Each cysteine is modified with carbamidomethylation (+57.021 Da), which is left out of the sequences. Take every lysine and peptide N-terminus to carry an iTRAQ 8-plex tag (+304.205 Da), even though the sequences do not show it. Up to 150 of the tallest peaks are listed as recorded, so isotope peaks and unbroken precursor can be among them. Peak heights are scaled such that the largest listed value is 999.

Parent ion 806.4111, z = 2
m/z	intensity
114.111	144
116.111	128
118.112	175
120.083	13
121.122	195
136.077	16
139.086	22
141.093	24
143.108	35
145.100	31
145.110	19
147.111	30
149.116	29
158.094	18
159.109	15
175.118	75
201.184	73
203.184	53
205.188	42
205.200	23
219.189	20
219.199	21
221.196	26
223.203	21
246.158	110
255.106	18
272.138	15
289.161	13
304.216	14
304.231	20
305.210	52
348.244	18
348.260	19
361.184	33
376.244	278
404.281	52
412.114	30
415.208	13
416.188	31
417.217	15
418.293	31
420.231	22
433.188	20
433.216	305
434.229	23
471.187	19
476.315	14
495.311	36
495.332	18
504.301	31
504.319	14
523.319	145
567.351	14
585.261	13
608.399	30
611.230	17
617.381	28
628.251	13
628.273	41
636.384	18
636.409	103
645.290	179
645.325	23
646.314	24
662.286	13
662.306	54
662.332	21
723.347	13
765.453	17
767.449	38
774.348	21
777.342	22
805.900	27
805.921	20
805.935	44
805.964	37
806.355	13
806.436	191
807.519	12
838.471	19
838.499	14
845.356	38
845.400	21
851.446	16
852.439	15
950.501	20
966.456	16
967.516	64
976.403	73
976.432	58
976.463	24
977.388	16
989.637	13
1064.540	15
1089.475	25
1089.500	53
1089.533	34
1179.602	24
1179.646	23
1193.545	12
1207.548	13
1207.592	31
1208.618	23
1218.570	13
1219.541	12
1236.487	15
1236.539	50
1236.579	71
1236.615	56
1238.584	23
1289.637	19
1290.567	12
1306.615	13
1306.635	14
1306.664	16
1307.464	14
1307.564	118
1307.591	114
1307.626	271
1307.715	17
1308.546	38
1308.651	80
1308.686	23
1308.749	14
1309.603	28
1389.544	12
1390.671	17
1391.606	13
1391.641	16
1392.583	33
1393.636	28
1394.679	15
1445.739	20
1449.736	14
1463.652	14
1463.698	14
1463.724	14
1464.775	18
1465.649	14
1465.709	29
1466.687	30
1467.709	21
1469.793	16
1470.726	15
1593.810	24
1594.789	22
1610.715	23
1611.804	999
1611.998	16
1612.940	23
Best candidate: AFIMAEPDGSNR (good)
Mods: only the fixed ones
Explained intensity: 50%
From protein: Neutral ceramidase (ASAH2, A0ABI7WCU4)
Position in protein: 132-143
Neutral mass: 1610.808 Da
Explained peaks: precursor at 1611.804, y4 at 433.216, b1 at 376.244, tag reporter at 121.122, y6 at 645.290, tag reporter at 118.112, b2 at 523.319, tag reporter at 114.111, tag reporter at 116.111, b3 at 636.409, y1 at 175.118, y9 at 976.403, y11 at 1236.579, b6 at 967.516, b9 at 1236.615, y10 at 1089.500, cleaved tag at 305.210, y6-NH3 at 628.273, b4 at 767.449, y4-NH3 at 416.188, a3 at 608.399, b8 at 1179.602, y7 at 774.348, b5 at 838.471, a1 at 348.260, a2 at 495.332, y1-NH3 at 158.094, y2-NH3 at 272.138, y2 at 289.161, y11-H2O at 1218.570, y4-H2O at 415.208, y11-NH3 at 1219.541

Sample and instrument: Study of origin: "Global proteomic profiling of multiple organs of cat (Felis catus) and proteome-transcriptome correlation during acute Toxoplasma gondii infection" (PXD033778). Species: Felis catus. Enzyme used for proteolysis: trypsin. Run on TripleTOF 5600.